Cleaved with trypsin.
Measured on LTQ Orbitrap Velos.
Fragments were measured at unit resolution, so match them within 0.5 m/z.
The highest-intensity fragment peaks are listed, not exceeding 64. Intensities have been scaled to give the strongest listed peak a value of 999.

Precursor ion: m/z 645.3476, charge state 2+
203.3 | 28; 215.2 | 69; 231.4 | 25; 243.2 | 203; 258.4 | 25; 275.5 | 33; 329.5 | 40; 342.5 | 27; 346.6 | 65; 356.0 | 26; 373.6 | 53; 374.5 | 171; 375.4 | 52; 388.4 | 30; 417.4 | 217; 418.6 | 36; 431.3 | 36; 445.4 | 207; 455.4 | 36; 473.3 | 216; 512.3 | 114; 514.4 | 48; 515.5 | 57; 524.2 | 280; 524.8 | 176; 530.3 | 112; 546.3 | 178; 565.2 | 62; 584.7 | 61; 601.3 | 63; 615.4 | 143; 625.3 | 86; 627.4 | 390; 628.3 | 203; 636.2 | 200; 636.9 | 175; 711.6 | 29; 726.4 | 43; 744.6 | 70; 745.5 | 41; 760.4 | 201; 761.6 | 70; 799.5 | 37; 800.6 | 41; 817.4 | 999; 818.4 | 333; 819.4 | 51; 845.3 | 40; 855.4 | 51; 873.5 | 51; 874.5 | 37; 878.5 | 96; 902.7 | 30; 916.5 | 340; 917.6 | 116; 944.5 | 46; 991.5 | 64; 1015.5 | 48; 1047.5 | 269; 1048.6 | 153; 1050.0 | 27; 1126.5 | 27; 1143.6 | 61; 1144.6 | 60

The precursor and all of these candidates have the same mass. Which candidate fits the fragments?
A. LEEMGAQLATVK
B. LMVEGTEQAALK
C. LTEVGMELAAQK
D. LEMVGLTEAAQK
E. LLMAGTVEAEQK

Answer: D (LEMVGLTEAAQK). Ion types: b and y; matched: 5 for A, 5 for B, 11 for C, 18 for D and 4 for E.

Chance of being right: 90%
Peak annotations:
| m/z | ion |
|---|---|
| 215.2 | a2 |
| 243.2 | b2 |
| 417.4 | y4 |
| 418.6 | y4 isotope |
| 445.4 | a4 |
| 455.4 | b4-H2O |
| 473.3 | b4 |
| 512.3 | b5-H2O |
| 524.2 | y10++ |
| 530.3 | b5 |
| 546.3 | y5 |
| 625.3 | b6-H2O |
| 636.2 | precursor-H2O++ |
| 726.4 | b7-H2O |
| 760.4 | y7 |
| 761.6 | y7 isotope |
| 799.5 | y8-H2O |
| 817.4 | y8 |
| 818.4 | y8 isotope |
| 855.4 | b8-H2O |
| 873.5 | b8 |
| 874.5 | b8 isotope |
| 916.5 | y9 |
| 917.6 | y9 isotope |
| 944.5 | b9 |
| 1015.5 | b10 |
| 1047.5 | y10 |
| 1048.6 | y10 isotope |
| 1126.5 | b11-NH3 |
| 1143.6 | b11 |